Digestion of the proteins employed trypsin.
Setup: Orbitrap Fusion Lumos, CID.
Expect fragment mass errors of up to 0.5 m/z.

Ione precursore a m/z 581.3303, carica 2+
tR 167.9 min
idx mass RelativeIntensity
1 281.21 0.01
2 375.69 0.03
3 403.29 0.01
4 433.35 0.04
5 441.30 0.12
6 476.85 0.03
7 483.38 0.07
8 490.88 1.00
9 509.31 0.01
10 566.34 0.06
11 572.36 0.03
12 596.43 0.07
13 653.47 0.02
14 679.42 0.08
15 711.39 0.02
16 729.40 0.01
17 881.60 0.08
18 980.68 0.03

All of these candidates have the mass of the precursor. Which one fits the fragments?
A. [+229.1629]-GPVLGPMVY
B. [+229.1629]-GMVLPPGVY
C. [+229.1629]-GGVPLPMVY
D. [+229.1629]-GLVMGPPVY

Option: A; peptide: [+229.1629]-GPVLGPMVY.

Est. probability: 99%
Assignments: 281.21 [y2]; 483.38 [b3]; 509.31 [y4]; 566.34 [y5]; 572.36 [p-H2O++]; 596.43 [b4]; 653.47 [b5]; 679.42 [y6]; 881.60 [b7]; 980.68 [b8]